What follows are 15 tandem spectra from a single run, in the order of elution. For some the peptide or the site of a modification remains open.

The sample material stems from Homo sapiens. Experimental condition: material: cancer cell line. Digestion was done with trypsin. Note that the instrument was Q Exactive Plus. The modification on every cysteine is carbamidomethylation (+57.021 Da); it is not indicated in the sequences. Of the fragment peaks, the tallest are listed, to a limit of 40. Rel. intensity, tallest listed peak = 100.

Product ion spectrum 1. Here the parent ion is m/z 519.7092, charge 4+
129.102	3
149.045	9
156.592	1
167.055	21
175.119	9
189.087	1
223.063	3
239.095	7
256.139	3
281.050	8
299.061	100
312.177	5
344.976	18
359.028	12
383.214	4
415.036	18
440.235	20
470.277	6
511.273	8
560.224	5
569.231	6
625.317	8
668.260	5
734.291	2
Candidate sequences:
1. GNKHDDGTQS[+79.9663]DSENAGAHR (55%)
2. GNKHDDGT[+79.9663]QSDSENAGAHR (25%)
3. GNKHDDGTQSDS[+79.9663]ENAGAHR (10%)
The peaks do not settle the modification site.
Matched peaks, taking the likeliest candidate:
ion	m/z
y4	440.235
y1	175.119
y5	511.273
y6	625.317
b11-98(2+)	569.231
y2	312.177
y3	383.214
y5(2+)	256.139
b14-98(2+)	734.291
y2(2+)	156.592

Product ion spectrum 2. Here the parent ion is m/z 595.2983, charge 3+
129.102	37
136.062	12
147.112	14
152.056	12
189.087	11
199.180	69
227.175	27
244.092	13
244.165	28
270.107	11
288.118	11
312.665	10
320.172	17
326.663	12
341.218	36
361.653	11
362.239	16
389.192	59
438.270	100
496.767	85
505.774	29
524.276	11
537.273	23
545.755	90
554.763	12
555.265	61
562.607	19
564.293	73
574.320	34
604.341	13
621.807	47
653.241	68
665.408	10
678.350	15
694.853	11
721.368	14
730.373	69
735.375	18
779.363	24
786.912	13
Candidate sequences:
1. ILATDVSSKNT[+79.9663]PDSKK (30%)
2. ILATDVS[+79.9663]SKNTPDSKK (30%)
3. ILATDVSS[+79.9663]KNTPDSKK (25%)
The peaks do not settle the modification site.
Matched peaks, taking the likeliest candidate:
ion	m/z
y14-98(2+)	730.373
a2	199.180
y1-18	129.102
y5	574.320
b2	227.175
y14(2+)	779.363
y3	362.239
y1	147.112
y15-98(2+)	786.912
ATD internal	288.118
y13-98(2+)	694.853
ATD-18 internal	270.107

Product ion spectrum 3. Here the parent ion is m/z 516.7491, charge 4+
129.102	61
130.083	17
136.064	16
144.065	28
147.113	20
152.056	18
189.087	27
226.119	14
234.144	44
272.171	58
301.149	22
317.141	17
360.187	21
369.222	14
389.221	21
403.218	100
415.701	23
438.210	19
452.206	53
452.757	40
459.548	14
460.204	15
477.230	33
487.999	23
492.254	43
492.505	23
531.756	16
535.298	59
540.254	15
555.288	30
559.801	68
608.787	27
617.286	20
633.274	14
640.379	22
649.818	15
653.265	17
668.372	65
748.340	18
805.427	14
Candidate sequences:
1. RLS[+79.9663]ESLHVVDENKNESK (80%)
2. RLSES[+79.9663]LHVVDENKNESK (20%)
The peaks do not settle the modification site.
Matched peaks, taking the likeliest candidate:
ion	m/z
b7-98(2+)	403.218
b10-98(2+)	559.801
b6-98	668.372
y1-18	129.102
b7(2+)	452.206
y2	234.144
precursor-98(4+)	492.254
b8-98(2+)	452.757
y4	477.230
b5-98	555.288
b10(2+)	608.787
y7-18(2+)	415.701
precursor-98(4+)+i	492.505
y6(2+)	360.187
y1	147.113
b6-18	748.340
b5	653.265
y9(2+)	531.756
y4-17	460.204
y11(2+)	649.818
b7-98	805.427

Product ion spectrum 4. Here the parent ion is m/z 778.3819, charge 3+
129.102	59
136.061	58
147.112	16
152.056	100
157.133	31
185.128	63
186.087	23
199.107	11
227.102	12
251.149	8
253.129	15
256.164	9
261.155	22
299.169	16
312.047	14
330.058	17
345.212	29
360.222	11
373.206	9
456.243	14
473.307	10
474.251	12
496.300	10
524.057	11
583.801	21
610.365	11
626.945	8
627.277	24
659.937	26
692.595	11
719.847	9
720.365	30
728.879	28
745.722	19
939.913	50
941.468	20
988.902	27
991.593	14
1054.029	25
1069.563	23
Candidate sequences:
1. KPSGLNGEASKS[+79.9663]QEMVHLVNK (90%)
Matched peaks:
ion	m/z
y1-18	129.102
y20-98(2+)	1054.029
b11	1069.563
y2	261.155
y10-98(2+)	583.801
b10	941.468
precursor-98(3+)	745.722
b6(2+)	299.169
y1	147.112
y3	360.222
y5	610.365
y4	473.307

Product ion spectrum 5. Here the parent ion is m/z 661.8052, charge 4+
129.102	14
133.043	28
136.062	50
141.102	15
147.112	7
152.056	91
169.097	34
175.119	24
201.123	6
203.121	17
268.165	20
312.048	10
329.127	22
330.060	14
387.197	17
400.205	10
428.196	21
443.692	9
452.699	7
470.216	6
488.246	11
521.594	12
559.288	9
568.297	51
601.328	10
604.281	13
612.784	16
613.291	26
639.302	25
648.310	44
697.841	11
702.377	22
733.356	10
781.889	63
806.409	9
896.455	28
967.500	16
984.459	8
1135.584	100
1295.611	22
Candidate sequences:
1. HKS[+79.9663]TSSTLCPAVCPAAGHTLTPDR (25%)
2. HKSTS[+79.9663]STLCPAVCPAAGHTLTPDR (20%)
3. HKSTSS[+79.9663]TLCPAVCPAAGHTLTPDR (20%)
4. HKSTSST[+79.9663]LCPAVCPAAGHTLTPDR (15%)
The peaks do not settle the modification site.
Matched peaks, taking the likeliest candidate:
ion	m/z
y11	1135.584
y15(2+)	781.889
y11(2+)	568.297
y12(2+)	648.310
PA internal	169.097
immonium C(cam)	133.043
y8	896.455
y12-18(2+)	639.302
y1	175.119
CPA internal	329.127
y6	702.377
y12	1295.611
CPAV internal	428.196
PAV internal	268.165
y3	387.197
y9	967.500
PA-28 internal	141.102
y15(3+)	521.594
y4	488.246
y13(2+)	697.841
y5	601.328
y14(2+)	733.356
y11-18(2+)	559.288
b9-98	984.459
b8-18(2+)	452.699

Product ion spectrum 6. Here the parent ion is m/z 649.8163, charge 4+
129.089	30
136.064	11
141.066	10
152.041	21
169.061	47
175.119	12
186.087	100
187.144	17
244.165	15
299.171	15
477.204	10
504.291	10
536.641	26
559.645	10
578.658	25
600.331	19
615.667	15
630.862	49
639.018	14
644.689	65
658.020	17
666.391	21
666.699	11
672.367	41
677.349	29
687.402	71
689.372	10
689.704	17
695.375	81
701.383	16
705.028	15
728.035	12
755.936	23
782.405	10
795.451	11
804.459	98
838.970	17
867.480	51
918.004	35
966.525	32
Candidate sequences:
1. GQLST[+79.9663]PTGS[+79.9663]PHLTTVHRPLPPSR (65%)
2. GQLS[+79.9663]TPTGS[+79.9663]PHLTTVHRPLPPSR (30%)
The peaks do not settle the modification site.
Matched peaks, taking the likeliest candidate:
ion	m/z
b2	186.087
y14(2+)	804.459
y12(2+)	687.402
y16-98(2+)	867.480
y11(2+)	630.862
b2-17	169.061
y17-98(2+)	918.004
y18-98(2+)	966.525
y18(3+)	677.349
y14(3+)	536.641
y13(2+)	755.936
y6	666.391
y15-98(2+)	838.970
b3	299.171
y1	175.119
y14-18(2+)	795.451
y13(3+)	504.291

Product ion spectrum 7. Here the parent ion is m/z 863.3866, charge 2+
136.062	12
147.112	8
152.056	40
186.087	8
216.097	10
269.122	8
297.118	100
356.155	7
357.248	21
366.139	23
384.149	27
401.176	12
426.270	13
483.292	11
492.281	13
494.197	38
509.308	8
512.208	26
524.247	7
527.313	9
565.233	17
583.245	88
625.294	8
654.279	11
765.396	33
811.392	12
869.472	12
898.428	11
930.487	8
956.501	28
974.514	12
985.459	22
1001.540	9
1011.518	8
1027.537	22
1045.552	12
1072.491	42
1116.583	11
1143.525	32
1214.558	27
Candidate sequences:
1. [-17.0265]-QGQSQAASSSSVTS[+79.9663]PIK (99%)
Matched peaks:
ion	m/z
b3	297.118
b6	583.245
y10	1072.491
b5-18	494.197
y11	1143.525
b4	384.149
y12	1214.558
b5	512.208
b4-18	366.139
y9	985.459
y3	357.248
b6-18	565.233
y4-98	426.270
y7	811.392
y10-98	974.514
GQSQ internal	401.176
y11-98	1045.552
y8	898.428
y12-98	1116.583
b7	654.279
QS internal	216.097
y5-98	527.313
GQ internal	186.087
a3	269.122
y5	625.294
y1	147.112
y4	524.247
a4	356.155

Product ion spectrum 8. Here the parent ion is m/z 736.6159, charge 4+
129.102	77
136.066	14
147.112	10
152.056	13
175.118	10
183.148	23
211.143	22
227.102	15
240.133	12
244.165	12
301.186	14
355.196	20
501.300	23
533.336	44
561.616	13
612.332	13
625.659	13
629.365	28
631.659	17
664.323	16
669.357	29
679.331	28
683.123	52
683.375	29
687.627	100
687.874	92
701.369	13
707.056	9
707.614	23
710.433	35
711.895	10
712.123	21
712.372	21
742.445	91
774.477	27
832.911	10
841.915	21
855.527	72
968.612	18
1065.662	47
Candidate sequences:
1. T[+79.9663]RTSSS[+79.9663]ETEEKKPEKPLILQSLGPK (10%)
2. T[+79.9663]RTS[+79.9663]SSETEEKKPEKPLILQSLGPK (10%)
3. T[+79.9663]RTSS[+79.9663]SETEEKKPEKPLILQSLGPK (10%)
4. TRTSS[+79.9663]S[+79.9663]ETEEKKPEKPLILQSLGPK (10%)
The peaks do not settle the modification site.
Matched peaks, taking the likeliest candidate:
ion	m/z
y7	742.445
y1-18	129.102
y8	855.527
y10	1065.662
y10(2+)	533.336
y13(2+)	710.433
y6	629.365
y14(2+)	774.477
y5	501.300
precursor-98(4+)+i	712.372
precursor-98(4+)	712.123
KPE internal	355.196
y9	968.612
y3	301.186
y6-17	612.332
y2	244.165
y1	147.112

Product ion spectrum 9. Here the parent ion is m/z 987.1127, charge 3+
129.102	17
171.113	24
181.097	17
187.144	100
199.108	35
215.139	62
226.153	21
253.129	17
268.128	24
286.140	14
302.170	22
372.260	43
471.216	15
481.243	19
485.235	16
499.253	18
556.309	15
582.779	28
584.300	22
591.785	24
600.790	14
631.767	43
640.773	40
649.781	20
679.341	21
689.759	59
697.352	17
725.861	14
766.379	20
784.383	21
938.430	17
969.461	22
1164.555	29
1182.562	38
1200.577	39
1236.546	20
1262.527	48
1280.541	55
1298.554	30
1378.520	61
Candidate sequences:
1. TLSPT[+79.9663]PASATAPTSQGIPTSDEEST[+79.9663]PKK (10%)
2. TLSPT[+79.9663]PASATAPTSQGIPTSDEES[+79.9663]TPKK (5%)
3. TLSPTPAS[+79.9663]ATAPTSQGIPTSDEEST[+79.9663]PKK (5%)
4. TLSPTPASATAPTS[+79.9663]QGIPTSDEEST[+79.9663]PKK (5%)
The peaks do not settle the modification site.
Matched peaks, taking the likeliest candidate:
ion	m/z
a2	187.144
b2	215.139
y11-18	1280.541
y3	372.260
y11-18(2+)	640.773
y11-98	1200.577
y11	1298.554
PTS-18 internal	268.128
b3	302.170
PTSQGI internal	584.300
y11(2+)	649.781
PASATA internal	499.253
y1-18	129.102
PTSQG internal	471.216
y11-98(2+)	600.790
PTS internal	286.140

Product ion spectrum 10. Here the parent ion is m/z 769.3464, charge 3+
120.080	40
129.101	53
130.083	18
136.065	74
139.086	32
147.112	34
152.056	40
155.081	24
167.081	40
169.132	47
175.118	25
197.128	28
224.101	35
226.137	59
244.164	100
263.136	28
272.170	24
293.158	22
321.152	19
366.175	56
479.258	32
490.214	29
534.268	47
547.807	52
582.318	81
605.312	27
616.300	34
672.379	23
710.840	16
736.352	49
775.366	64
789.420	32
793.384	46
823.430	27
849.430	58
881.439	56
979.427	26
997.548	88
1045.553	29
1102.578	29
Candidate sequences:
1. IDHLSSS[+79.9663]APGS[+79.9663]PPDLLESVPK (60%)
2. IDHLS[+79.9663]SSAPGS[+79.9663]PPDLLESVPK (15%)
3. IDHLSS[+79.9663]SAPGS[+79.9663]PPDLLESVPK (15%)
The peaks do not settle the modification site.
Matched peaks, taking the likeliest candidate:
ion	m/z
y2	244.164
y9	997.548
y11-98(2+)	582.318
b3	366.175
y1-18	129.101
y10(2+)	547.807
b8-98	793.384
y1	147.112
b4	479.258
y1-17	130.083

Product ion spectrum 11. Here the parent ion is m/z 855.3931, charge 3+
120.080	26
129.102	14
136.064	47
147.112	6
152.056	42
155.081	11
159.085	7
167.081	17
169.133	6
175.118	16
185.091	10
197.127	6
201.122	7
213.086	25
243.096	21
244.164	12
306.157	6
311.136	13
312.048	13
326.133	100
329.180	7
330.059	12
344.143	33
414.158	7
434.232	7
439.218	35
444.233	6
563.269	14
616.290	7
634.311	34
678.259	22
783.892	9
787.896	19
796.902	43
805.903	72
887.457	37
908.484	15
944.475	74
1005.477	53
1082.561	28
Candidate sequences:
1. [+42.0106]-AETLPGSGDSGPGTAS[+79.9663]LGPGVAETGTR (40%)
2. [+42.0106]-AETLPGSGDS[+79.9663]GPGTASLGPGVAETGTR (20%)
3. [+42.0106]-AETLPGSGDSGPGT[+79.9663]ASLGPGVAETGTR (15%)
4. [+42.0106]-AETLPGS[+79.9663]GDSGPGTASLGPGVAETGTR (15%)
The peaks do not settle the modification site.
Matched peaks, taking the likeliest candidate:
ion	m/z
b3-18	326.133
y10	944.475
y23-98(2+)	1005.477
y9	887.457
b4-18	439.218
y6	634.311
b3	344.143
b2	243.096
y1	175.118
y5	563.269
PG internal	155.081
PGSGD internal	414.158
y4	434.232
y9(2+)	444.233

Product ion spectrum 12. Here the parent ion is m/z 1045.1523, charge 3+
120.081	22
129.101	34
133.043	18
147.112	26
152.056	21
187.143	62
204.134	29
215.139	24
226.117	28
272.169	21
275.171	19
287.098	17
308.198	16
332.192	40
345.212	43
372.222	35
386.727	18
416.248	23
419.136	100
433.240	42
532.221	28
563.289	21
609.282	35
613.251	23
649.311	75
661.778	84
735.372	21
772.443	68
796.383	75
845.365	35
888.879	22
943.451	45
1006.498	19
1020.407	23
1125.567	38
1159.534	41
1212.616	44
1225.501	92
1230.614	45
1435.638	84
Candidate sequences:
1. [-17.0265]-QFCLQNAQHDPLLTGVSSS[+79.9663]TNPFRPQK (30%)
2. [-17.0265]-QFCLQNAQHDPLLTGVSS[+79.9663]STNPFRPQK (30%)
3. [-17.0265]-QFCLQNAQHDPLLTGVSSST[+79.9663]NPFRPQK (15%)
4. [-17.0265]-QFCLQNAQHDPLLTGVS[+79.9663]SSTNPFRPQK (10%)
The peaks do not settle the modification site.
Matched peaks, taking the likeliest candidate:
ion	m/z
b3	419.136
b10	1225.501
b12	1435.638
b11(2+)	661.778
y6	772.443
LT-28 internal	187.143
y11-98	1230.614
b7	845.365
y3	372.222
y1-18	129.101
b4	532.221
PQ internal	226.117
y1	147.112
LT internal	215.139
b10(2+)	613.251
immonium F	120.081
y2	275.171
immonium C(cam)	133.043
y6(2+)	386.727

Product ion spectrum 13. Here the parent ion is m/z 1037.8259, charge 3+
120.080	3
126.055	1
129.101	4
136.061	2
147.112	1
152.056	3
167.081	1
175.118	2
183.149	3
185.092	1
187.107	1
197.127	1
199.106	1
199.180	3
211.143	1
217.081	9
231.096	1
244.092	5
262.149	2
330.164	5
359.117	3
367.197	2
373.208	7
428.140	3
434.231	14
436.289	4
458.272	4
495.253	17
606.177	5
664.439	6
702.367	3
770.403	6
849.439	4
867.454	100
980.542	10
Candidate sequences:
1. SELPDS[+79.9663]PEPVTEINEDSVLIPPTAQPEK (65%)
2. SELPDSPEPVTEINEDS[+79.9663]VLIPPTAQPEK (15%)
3. SELPDSPEPVT[+79.9663]EINEDSVLIPPTAQPEK (5%)
The peaks do not settle the modification site.
Matched peaks, taking the likeliest candidate:
ion	m/z
y8	867.454
PPTAQ internal	495.253
y8(2+)	434.231
y9	980.542
b2	217.081
y3	373.208
y7	770.403
PDS[+79.9663]PE internal	606.177
b3	330.164
NE internal	244.092
y8-18	849.439
y1-18	129.101
NED internal	359.117
LP-28 internal	183.149
PPTA internal	367.197
PT internal	199.106
y1	147.112
TE internal	231.096
LP internal	211.143
PV internal	197.127
y3(2+)	187.107

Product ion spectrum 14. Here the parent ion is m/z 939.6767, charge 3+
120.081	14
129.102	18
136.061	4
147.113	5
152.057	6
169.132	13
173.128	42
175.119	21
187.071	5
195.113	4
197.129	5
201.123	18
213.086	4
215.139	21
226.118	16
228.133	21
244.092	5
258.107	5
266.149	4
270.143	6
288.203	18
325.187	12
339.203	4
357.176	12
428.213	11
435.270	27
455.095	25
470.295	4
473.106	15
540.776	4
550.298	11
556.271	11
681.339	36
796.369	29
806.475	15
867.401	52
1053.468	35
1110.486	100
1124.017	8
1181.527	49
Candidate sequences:
1. VQEAQDS[+79.9663]DSDS[+79.9663]EGGAAGGEADMDFLR (35%)
2. VQEAQDSDS[+79.9663]DS[+79.9663]EGGAAGGEADMDFLR (35%)
3. VQEAQDS[+79.9663]DS[+79.9663]DSEGGAAGGEADMDFLR (25%)
The peaks do not settle the modification site.
Matched peaks, taking the likeliest candidate:
ion	m/z
y10	1110.486
y7	867.401
y11	1181.527
y5	681.339
y9	1053.468
y6	796.369
y3	435.270
b2	228.133
y1	175.119
y2	288.203
immonium F	120.081
b3	357.176
b4	428.213
y4	550.298
b5	556.271
QD internal	244.092
EG internal	187.071
QE internal	258.107

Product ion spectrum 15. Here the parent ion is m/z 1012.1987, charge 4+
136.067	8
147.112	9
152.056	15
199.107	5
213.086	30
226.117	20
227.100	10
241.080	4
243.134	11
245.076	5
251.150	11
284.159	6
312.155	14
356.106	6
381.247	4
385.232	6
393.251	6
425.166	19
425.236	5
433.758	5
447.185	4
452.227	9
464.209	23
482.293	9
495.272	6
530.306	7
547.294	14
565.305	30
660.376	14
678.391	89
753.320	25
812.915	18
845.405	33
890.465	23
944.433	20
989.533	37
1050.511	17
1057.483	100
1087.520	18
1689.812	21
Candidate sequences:
1. LHNSIIPDVLEEDEDDPES[+79.9663]EPEGQDIDELYHFVK (90%)
Matched peaks:
ion	m/z
y18-98(2+)	1057.483
b6	678.391
b9	989.533
y14(2+)	845.405
PD internal	213.086
b5	565.305
b8	890.465
y14	1689.812
y16-98(2+)	944.433
y8	1050.511
b6-18	660.376
PDV internal	312.155
b5-18	547.294
LE internal	243.134
b2	251.150
PE internal	227.100
b4	452.227
y1	147.112
y4	530.306
b9(2+)	495.272
y3	393.251
IPDV internal	425.236
ED internal	245.076
PE-28 internal	199.107